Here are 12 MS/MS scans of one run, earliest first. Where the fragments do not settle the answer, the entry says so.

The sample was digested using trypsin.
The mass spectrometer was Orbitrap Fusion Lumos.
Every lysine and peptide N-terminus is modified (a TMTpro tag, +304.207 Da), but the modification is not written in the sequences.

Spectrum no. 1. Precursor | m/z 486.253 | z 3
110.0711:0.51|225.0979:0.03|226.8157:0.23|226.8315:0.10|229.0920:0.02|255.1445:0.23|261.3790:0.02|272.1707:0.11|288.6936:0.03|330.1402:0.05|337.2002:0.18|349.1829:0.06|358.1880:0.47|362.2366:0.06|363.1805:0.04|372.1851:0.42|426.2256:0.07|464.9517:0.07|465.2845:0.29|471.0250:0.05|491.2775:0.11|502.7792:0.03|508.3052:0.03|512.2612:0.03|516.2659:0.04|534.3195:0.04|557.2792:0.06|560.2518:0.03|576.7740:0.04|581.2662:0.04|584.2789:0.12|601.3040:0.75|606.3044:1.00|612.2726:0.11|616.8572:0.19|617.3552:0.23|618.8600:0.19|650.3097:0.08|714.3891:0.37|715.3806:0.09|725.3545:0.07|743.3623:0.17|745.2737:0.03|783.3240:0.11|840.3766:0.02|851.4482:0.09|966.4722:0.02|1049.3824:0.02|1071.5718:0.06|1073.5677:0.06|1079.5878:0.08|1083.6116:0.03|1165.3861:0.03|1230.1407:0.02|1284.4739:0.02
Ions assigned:
mz,ion
110.0711,Imm-H
229.0920,int(NN)
255.1445,y2-17
272.1707,y2
330.1402,int(NNT)
349.1829,y6-17(2+)
362.2366,b1
363.1805,b4-18(2+)
372.1851,b4(2+)
426.2256,y7(2+)
491.2775,b2
584.2789,y5-17
601.3040,y5
606.3044,b3
714.3891,y6
725.3545,b4-18
743.3623,b4
851.4482,y7
966.4722,y8
Call: GEDHINNTPR, 0.99
Intensity explained: 57% | Backbone bonds with an ion: 6 of 9 | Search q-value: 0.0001 | Order not fixed by the main ion series: N6-T8, P9-R10

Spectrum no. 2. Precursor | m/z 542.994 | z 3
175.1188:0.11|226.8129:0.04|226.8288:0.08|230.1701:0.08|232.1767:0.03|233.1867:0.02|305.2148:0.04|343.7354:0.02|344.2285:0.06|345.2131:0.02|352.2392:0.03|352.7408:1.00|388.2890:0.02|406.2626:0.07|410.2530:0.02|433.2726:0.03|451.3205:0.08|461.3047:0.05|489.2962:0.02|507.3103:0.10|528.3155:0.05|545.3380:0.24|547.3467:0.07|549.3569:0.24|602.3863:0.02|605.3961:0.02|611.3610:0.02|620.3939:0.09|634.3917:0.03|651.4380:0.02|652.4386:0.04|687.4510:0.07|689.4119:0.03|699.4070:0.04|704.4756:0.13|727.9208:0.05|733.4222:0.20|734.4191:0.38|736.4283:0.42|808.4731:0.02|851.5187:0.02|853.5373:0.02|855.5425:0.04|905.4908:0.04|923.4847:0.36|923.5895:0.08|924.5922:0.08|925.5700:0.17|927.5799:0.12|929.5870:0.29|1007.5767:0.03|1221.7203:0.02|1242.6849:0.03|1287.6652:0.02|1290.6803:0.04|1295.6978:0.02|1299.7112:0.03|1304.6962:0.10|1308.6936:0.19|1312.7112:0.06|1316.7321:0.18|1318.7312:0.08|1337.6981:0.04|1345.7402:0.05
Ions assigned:
mz,ion
175.1188,y1
305.2148,cleaved tag
344.2285,y3-17(2+)
352.7408,y3(2+)
406.2626,b1
410.2530,y4(2+)
489.2962,b2-18
507.3103,b2
602.3863,b3-18
611.3610,y8(2+)
620.3939,b3
687.4510,y3-17
689.4119,b4-18
704.4756,y3
808.4731,b5
905.4908,b6-18
1007.5767,y6
1221.7203,y8
Call: TTLSTDPKR, 0.99
Intensity explained: 30% | Backbone bonds with an ion: 6 of 8 | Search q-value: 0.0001 | Order not fixed by the main ion series: S4-T5, P7-K8

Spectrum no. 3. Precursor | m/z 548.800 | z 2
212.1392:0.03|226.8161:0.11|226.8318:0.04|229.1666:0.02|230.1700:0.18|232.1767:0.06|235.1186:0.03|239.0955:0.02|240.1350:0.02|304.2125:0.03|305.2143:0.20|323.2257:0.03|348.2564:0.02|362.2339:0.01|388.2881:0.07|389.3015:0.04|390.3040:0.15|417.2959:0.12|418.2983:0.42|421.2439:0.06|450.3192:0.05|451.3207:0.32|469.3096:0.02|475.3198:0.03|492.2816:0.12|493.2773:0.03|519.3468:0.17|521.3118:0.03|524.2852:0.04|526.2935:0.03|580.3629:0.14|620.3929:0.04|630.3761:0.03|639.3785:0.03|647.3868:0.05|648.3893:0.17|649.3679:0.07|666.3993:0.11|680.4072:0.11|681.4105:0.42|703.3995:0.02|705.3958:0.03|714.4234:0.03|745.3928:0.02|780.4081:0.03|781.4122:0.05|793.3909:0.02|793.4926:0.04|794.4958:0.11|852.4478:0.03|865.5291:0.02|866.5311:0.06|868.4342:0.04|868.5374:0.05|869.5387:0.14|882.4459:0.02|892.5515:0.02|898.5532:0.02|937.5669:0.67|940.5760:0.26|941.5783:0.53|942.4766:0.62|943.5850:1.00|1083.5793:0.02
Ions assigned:
mz,ion
305.2143,cleaved tag
362.2339,b1
493.2773,b2
649.3679,b4
780.4081,b5
Call: GMVGMAAR, 0.90
Intensity explained: 4% | Backbone bonds with an ion: 4 of 7 | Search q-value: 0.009 | Order not fixed by the main ion series: V3-G4, A6-R8

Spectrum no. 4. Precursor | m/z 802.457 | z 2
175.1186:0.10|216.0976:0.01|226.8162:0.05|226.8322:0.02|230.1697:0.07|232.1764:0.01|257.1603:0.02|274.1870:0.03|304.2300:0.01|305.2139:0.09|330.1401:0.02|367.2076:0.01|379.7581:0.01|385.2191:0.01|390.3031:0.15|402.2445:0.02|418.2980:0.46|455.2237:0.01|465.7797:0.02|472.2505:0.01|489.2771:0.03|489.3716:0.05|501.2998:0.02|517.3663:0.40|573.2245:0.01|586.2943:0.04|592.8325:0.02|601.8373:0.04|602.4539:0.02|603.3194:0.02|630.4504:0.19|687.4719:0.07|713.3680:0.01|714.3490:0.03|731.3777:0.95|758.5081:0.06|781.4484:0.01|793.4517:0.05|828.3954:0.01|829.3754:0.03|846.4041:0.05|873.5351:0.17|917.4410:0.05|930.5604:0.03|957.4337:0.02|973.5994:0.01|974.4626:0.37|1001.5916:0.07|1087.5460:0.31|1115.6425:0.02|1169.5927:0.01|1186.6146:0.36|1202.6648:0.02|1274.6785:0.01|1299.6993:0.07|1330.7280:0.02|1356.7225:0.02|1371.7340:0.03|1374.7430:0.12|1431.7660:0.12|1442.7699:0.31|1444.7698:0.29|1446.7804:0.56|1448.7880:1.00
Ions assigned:
mz,ion
175.1186,y1
216.0976,int(SQ)
257.1603,y2-17
274.1870,y2
305.2139,cleaved tag
330.1401,int(NSQ)
385.2191,y3-17
390.3031,a1
402.2445,y3
418.2980,b1
472.2505,y4-17
489.2771,y4
489.3716,a2
517.3663,b2
586.2943,y5-17
602.4539,a3
603.3194,y5
630.4504,b3
687.4719,b4
713.3680,y7-18
714.3490,y7-17
731.3777,y7
758.5081,b5
793.4517,precursor-18(2+)
828.3954,y8-18
829.3754,y8-17
846.4041,y8
873.5351,b6
917.4410,y9
930.5604,b7
957.4337,y10-17
973.5994,a8
974.4626,y10
1001.5916,b8
1087.5460,y11
1115.6425,b9
1169.5927,y12-17
1186.6146,y12
1202.6648,b10
1330.7280,b11
Call: LVIGADGANSQVR, 0.99
Intensity explained: 61% | Backbone bonds with an ion: 12 of 12 | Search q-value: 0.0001 | Order not fixed by the main ion series: none

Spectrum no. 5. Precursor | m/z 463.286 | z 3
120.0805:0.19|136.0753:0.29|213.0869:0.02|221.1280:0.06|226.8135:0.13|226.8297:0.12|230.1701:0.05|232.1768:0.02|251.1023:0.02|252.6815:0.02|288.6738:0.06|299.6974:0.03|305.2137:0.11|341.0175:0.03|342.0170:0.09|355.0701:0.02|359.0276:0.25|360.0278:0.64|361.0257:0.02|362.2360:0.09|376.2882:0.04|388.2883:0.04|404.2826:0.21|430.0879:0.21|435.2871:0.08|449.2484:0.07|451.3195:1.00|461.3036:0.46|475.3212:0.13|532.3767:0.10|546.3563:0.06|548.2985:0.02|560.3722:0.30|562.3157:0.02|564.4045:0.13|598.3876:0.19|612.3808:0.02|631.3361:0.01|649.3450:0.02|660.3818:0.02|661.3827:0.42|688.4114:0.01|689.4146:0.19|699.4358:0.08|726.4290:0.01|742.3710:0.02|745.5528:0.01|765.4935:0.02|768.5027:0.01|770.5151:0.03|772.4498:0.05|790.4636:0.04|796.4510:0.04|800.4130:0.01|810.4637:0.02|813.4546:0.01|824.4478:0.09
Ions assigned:
mz,ion
120.0805,Imm-F
299.6974,y2(2+)
305.2137,cleaved tag
376.2882,a1
404.2826,b1
451.3195,y1
461.3036,b2
532.3767,a3
560.3722,b3
598.3876,y2
689.4146,b4
699.4358,y3
772.4498,b5-18
790.4636,b5
810.4637,y4-18
Call: VGVETFK, 0.98
Intensity explained: 47% | Backbone bonds with an ion: 6 of 6 | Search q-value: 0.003 | Order not fixed by the main ion series: none

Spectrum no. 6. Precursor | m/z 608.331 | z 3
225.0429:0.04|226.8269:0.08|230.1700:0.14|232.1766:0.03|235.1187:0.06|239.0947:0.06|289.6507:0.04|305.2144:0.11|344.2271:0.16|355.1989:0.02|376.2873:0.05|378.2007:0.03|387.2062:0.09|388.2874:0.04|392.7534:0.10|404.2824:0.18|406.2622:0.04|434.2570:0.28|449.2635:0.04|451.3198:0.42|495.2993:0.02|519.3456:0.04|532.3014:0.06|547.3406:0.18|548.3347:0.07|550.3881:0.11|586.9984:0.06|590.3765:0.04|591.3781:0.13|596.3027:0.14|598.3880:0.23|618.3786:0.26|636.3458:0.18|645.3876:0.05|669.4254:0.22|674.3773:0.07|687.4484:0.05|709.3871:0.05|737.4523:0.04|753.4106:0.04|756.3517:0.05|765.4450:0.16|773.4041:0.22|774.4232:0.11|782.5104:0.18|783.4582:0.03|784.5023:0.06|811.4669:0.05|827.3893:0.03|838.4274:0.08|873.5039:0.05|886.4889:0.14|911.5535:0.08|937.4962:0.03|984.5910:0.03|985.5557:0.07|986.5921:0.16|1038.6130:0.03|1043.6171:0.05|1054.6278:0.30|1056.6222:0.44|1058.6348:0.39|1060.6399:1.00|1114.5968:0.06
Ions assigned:
mz,ion
305.2144,cleaved tag
378.2007,y6-18(2+)
387.2062,y6(2+)
449.2635,b2
532.3014,b3-64
586.9984,precursor-64(3+)
596.3027,b3
636.3458,y5
645.3876,b4-64
709.3871,b4
773.4041,y6
838.4274,b5
873.5039,b6-64
886.4889,y7
937.4962,b6
985.5557,y8
1114.5968,y9
Call: GSM[Oxidation]IEVLHSNFIR, 0.90
Intensity explained: 19% | Backbone bonds with an ion: 7 of 12 | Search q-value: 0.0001 | Order not fixed by the main ion series: G1-S2, S9-R13

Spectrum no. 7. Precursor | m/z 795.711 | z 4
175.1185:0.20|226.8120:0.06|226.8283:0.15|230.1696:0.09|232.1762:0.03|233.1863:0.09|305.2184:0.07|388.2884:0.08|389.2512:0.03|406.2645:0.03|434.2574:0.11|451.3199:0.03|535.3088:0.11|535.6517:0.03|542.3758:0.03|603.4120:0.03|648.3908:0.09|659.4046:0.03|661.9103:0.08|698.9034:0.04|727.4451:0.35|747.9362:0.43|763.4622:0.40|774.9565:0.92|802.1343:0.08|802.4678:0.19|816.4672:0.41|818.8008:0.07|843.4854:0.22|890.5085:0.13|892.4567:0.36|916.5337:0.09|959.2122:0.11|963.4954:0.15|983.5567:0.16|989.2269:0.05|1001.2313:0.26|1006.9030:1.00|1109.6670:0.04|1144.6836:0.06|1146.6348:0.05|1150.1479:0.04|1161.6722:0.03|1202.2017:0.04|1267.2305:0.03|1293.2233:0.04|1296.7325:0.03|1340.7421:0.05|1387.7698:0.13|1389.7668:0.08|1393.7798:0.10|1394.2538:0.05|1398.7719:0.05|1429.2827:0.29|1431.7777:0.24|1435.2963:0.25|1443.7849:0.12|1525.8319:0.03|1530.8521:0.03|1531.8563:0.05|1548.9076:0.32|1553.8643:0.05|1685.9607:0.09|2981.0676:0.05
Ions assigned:
mz,ion
175.1185,y1
389.2512,y3
406.2645,a1
434.2574,b1
535.3088,b2
603.4120,int(AVK)
648.3908,b3
659.4046,int(PEK)
661.9103,y8(2+)
727.4451,y6
747.9362,b8(2+)
763.4622,y14(3+)
774.9565,y10(2+)
816.4672,b9(2+)
843.4854,y11(2+)
890.5085,y7
892.4567,b5
963.4954,b6
1144.6836,y14(2+)
1202.2017,y15(2+)
1387.7698,b16-17(2+)
1548.9076,y10
1685.9607,y11
Call: ETLEDAVKHPEKYPQLTIR, 0.99
Intensity explained: 51% | Backbone bonds with an ion: 13 of 18 | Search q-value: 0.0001 | Order not fixed by the main ion series: V7-K8, P10-E11, P14-L16, T17-I18

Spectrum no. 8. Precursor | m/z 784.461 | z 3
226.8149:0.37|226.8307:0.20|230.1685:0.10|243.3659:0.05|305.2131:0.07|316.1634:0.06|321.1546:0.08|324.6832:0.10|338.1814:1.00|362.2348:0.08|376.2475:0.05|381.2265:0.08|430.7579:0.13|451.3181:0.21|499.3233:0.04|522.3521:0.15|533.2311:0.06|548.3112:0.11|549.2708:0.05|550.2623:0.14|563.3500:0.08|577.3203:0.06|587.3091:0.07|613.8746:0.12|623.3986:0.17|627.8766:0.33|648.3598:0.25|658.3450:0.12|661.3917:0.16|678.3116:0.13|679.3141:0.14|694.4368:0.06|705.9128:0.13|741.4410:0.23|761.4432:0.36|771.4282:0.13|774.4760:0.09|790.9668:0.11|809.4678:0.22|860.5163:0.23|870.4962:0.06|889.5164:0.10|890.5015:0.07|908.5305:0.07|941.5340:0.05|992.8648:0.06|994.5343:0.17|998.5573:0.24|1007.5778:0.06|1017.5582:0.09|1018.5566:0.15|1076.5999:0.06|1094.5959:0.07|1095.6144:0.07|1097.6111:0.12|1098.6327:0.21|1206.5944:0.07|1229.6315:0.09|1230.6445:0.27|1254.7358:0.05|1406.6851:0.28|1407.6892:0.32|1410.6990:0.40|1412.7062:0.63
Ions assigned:
mz,ion
305.2131,cleaved tag
499.3233,b6(2+)
563.3500,b8(2+)
587.3091,y5
627.8766,b9(2+)
658.3450,y6
705.9128,b11(2+)
741.4410,b12(2+)
771.4282,y7
790.9668,b13(2+)
870.4962,y8
941.5340,y9
998.5573,y10
1097.6111,y11
1254.7358,b9
Call: RPILVNGAEVGAVIASPVER, 0.90
Intensity explained: 18% | Backbone bonds with an ion: 9 of 19 | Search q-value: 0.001 | Order not fixed by the main ion series: R1-N6, G7-A8, S16-R20

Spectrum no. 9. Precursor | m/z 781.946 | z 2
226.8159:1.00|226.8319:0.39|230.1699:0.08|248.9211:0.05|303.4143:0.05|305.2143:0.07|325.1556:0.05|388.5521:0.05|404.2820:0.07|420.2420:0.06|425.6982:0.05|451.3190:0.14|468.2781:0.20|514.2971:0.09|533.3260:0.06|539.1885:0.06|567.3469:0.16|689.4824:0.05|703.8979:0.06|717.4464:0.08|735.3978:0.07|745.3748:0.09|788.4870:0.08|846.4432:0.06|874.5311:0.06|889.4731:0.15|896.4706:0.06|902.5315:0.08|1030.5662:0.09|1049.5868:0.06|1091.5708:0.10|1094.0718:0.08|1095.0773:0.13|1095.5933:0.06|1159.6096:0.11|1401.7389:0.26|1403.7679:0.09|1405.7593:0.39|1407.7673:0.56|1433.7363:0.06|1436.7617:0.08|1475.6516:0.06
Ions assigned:
mz,ion
305.2143,cleaved tag
404.2820,b1
514.2971,y4
533.3260,b2
717.4464,b4
788.4870,b5
846.4432,y7
874.5311,a6
902.5315,b6
1030.5662,y9
1049.5868,b7
1159.6096,y10
Call: VEALANFPIER, 0.90
Intensity explained: 16% | Backbone bonds with an ion: 6 of 10 | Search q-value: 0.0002 | Order not fixed by the main ion series: A3-L4, P8-R11

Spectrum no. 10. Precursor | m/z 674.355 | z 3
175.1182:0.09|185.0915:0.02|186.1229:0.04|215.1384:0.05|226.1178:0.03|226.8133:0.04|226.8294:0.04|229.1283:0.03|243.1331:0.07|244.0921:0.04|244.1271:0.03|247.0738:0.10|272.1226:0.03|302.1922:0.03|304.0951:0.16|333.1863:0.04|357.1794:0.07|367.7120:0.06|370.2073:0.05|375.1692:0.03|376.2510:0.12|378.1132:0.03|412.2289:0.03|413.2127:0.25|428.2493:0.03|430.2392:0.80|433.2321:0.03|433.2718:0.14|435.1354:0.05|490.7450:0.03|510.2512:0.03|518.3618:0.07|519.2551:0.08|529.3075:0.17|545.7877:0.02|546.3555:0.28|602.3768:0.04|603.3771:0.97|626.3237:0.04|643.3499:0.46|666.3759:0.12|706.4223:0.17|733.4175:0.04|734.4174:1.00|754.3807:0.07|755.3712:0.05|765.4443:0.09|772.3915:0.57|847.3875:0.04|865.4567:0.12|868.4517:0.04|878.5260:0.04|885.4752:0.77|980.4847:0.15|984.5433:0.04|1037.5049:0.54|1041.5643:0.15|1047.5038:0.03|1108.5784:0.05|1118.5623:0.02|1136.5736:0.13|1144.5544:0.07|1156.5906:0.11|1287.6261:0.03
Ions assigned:
mz,ion
175.1182,y1
185.0915,int(PS)
215.1384,int(LE-28)
229.1283,y2-17
243.1331,int(LE)
244.0921,int(EN)
247.0738,int(MD)
272.1226,int(DGV)
304.0951,int(MDG)
333.1863,y3
376.2510,b1
378.1132,int(MMD)
412.2289,y4-18
413.2127,y4-17
430.2392,y4
433.2718,b2
435.1354,int(GMMD)
518.3618,a3
529.3075,y5
546.3555,b3
603.3771,b4
626.3237,y6-17
643.3499,y6
706.4223,a5
734.4174,b5
754.3807,y7-18
755.3712,y7-17
772.3915,y7
865.4567,b6
868.4517,y8-17
885.4752,y8
980.4847,b7
984.5433,y9
1037.5049,b8
1041.5643,y10
1108.5784,a9
1118.5623,b9-18
1136.5736,b9
1156.5906,y11
1287.6261,y12
Call: AGLGMMDGVLENVPSAR, 0.99
Intensity explained: 88% | Backbone bonds with an ion: 15 of 16 | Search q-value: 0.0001 | Order not fixed by the main ion series: S15-A16
Probably mixed in: FVDVLPSINSGDEVAR/3 at m/z 674.70, with b3 666.3759, b4 765.4443, y8 847.3875, b5 878.5260, y10 1047.5038, y11 1144.5544

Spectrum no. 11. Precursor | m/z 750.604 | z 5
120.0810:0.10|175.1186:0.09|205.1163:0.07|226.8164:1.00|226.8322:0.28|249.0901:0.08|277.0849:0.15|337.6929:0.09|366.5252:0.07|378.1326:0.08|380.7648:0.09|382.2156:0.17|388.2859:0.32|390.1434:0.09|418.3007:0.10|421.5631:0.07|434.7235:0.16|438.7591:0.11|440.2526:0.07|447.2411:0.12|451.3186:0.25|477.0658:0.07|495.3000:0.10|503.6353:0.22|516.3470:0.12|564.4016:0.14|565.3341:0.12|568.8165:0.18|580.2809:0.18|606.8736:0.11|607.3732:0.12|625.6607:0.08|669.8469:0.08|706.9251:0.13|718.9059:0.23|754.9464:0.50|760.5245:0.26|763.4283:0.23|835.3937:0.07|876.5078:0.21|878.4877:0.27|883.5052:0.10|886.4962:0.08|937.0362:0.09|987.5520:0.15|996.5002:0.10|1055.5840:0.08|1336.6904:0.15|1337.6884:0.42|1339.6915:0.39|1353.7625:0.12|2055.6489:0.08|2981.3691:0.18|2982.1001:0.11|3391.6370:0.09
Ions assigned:
mz,ion
120.0810,Imm-F
451.3186,y1
503.6353,y8(3+)
606.8736,y5(2+)
607.3732,a3
754.9464,y8(2+)
763.4283,b5
876.5078,b6
883.5052,y11(2+)
Call: TQTGALIM[Oxidation]IFDSADGAADAAPAQAEEKK, 0.60; something unlisted, 0.40

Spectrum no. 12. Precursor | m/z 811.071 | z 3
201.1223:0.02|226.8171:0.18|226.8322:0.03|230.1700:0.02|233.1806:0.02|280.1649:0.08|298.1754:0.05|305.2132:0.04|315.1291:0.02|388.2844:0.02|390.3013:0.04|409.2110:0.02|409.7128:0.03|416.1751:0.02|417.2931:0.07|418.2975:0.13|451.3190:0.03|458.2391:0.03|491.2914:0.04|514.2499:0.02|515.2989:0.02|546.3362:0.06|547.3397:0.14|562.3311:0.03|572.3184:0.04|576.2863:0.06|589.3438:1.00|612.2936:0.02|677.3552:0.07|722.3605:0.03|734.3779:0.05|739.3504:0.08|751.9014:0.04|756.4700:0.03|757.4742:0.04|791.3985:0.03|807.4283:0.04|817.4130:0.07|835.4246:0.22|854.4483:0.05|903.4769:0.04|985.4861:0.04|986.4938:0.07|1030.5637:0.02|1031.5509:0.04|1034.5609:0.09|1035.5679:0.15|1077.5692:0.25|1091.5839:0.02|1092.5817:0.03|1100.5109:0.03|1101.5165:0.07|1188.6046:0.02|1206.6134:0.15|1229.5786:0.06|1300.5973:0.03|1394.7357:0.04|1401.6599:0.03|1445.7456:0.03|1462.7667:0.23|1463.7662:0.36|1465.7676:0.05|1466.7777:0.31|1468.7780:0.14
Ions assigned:
mz,ion
305.2132,cleaved tag
491.2914,b1
562.3311,b2
576.2863,y4
677.3552,b3
734.3779,b4
739.3504,y5
807.4283,a5
817.4130,b5-18
835.4246,b5
985.4861,y7
1031.5509,b7
1100.5109,y8
Call: WADGTPVTAQDFVYSWQR, 0.90
Intensity explained: 15% | Backbone bonds with an ion: 10 of 17 | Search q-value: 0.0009 | Order not fixed by the main ion series: P6-V7, T8-Q10, F12-V13, S15-R18